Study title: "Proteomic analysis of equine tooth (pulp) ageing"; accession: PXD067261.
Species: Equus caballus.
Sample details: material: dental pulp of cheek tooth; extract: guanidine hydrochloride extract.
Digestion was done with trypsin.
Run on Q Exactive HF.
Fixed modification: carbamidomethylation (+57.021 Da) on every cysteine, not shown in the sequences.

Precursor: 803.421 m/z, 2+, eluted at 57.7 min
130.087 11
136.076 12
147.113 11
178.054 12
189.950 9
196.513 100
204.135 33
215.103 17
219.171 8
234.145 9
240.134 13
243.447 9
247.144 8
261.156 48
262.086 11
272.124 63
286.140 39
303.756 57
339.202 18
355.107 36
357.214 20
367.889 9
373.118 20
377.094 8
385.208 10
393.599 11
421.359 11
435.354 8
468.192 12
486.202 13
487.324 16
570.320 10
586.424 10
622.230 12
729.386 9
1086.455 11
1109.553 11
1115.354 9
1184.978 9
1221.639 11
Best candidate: VDGLLTCCSILINK
Reliability: 90%
Modifications: only the fixed ones | Molecular formula: C68H120N18O22S2 | Matched intensity: 33% | Bond coverage: 6 of 13 | From protein: Dimethylarginine dimethylaminohydrolase 1 (DDAH1, A0A3Q2GZF3) | Taxon: Equus caballus | Order not fixed by the main ion series: V1-D2, L5-I10
What each peak is:
y1+ +K: 147.11
y2+ +N: 261.16
y4+ +LI: 487.32
y10+: 1221.64
b2+ +VD: 215.10
b3+ +G: 272.12
b4+ +L: 385.21
y1-NH3+: 130.09
y3-NH3+: 357.21
int(DGL): 286.14